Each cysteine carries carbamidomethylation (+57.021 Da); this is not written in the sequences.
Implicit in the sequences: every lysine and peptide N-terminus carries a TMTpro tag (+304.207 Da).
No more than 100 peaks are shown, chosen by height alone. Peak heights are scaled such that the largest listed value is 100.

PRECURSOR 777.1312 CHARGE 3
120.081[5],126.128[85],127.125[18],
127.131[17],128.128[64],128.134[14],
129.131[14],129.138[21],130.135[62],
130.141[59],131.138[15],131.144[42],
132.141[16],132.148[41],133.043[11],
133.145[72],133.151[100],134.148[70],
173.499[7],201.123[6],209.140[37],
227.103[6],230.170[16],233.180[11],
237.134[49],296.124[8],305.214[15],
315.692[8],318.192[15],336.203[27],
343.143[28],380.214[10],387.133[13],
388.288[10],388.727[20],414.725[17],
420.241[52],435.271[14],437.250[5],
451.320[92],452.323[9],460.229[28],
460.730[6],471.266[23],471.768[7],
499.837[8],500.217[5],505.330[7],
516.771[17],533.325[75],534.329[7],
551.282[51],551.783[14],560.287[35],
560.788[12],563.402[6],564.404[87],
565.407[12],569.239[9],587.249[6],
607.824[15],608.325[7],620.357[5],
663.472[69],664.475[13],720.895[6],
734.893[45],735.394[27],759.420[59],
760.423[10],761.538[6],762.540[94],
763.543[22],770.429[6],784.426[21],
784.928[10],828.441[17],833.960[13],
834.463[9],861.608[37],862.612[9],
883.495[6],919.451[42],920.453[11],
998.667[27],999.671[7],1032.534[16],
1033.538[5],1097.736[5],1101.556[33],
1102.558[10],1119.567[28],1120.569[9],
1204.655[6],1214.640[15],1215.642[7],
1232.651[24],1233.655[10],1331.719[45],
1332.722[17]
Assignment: DLPECISLVHVVVLK
Confidence: almost certain, 99%
Mods: only the fixed ones | Molecular formula: C94[13C]14H183N21[15N]4O28S | Calculated mass: 2328.3736 Da | Error: -0.8 ppm | Explained intensity: 83% | Bonds covered: 13 of 14 | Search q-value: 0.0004 | Measured neutral mass: 2328.372 Da | Order not fixed by the main ion series: P3-E4
Identified fragments:
tag reporter 126.128
tag reporter 127.125
tag reporter 127.131
tag reporter 128.128
tag reporter 128.134
tag reporter 129.131
tag reporter 129.138
tag reporter 130.135
tag reporter 130.141
tag reporter 131.138
tag reporter 131.144
tag reporter 132.141
tag reporter 132.148
immonium C(cam) 133.043
tag reporter 133.145
tag reporter 133.151
tag reporter 134.148
internal IS 201.123
internal VH-CO 209.140
internal PE 227.103
internal VH 237.134
intact tag 305.214
internal VHV 336.203
internal PEC 387.133
b1 420.241
internal VHVV 435.271
internal SLVH 437.250
y1 451.320
y1 13C 452.323
y6 2+ 499.837
internal LPEC 500.217
a2 505.330
b2 533.325
b2 13C 534.329
y2 564.404
y2 13C 565.407
internal PECIS 587.249
y3 663.472
y3 13C 664.475
b10 2+ 734.893
b10 2+ 13C 735.394
b4 759.420
b4 13C 760.423
y4 762.540
y4 13C 763.543
b11 2+ 784.426
b11 2+ 13C 784.928
b12 2+ 833.960
b12 2+ 13C 834.463
y5 861.608
y5 13C 862.612
b13 2+ 883.495
b5 919.451
b5 13C 920.453
y6 998.667
y6 13C 999.671
b6 1032.534
b6 13C 1033.538
y7 1097.736
b7-H2O 1101.556
b7-H2O 13C 1102.558
b7 1119.567
b7 13C 1120.569
a8 1204.655
b8-H2O 1214.640
b8-H2O 13C 1215.642
b8 1232.651
b8 13C 1233.655
b9 1331.719
b9 13C 1332.722

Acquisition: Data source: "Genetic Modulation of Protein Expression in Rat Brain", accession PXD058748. Organism(s): Rattus norvegicus. Conditions of this sample: material: whole brain. Proteolysis: trypsin. MS instrument: Orbitrap Fusion | fragmentation: HCD.